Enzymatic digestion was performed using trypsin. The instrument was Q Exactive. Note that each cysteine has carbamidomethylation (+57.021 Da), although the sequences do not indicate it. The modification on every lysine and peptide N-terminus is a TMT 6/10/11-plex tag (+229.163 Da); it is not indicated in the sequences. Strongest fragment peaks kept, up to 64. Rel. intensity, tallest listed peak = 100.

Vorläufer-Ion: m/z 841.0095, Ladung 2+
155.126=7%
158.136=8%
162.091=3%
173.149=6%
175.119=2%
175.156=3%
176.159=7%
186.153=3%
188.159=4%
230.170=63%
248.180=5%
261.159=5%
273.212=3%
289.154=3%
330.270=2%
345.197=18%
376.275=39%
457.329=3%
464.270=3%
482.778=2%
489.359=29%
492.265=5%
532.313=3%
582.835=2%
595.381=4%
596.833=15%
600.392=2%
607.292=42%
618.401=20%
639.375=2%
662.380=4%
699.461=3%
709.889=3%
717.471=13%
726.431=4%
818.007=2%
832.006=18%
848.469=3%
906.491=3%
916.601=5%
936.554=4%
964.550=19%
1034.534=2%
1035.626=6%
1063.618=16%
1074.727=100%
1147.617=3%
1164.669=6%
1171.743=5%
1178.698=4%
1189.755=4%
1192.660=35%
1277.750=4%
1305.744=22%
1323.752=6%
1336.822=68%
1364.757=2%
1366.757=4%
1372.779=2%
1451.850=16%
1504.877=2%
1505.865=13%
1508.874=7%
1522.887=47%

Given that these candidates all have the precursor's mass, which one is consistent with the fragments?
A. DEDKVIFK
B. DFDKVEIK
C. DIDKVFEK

Option B.

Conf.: almost certain, 99%
Fragment ions: {"tag ion": 230.170, "b1": 345.197, "y1": 376.275, "a2": 464.270, "b4++": 482.778, "y2": 489.359, "b2": 492.265, "b5++": 532.313, "y6++": 595.381, "b6++": 596.833, "y3-H2O": 600.392, "b3": 607.292, "y3": 618.401, "y4-H2O": 699.461, "y4": 717.471, "parent-H2O++": 832.006, "a4": 936.554, "b4": 964.550, "a5": 1035.626, "b5": 1063.618, "y5": 1074.727, "a6": 1164.669, "y6-H2O": 1171.743, "y6": 1189.755, "b6": 1192.660, "a7": 1277.750, "b7": 1305.744, "y7": 1336.822}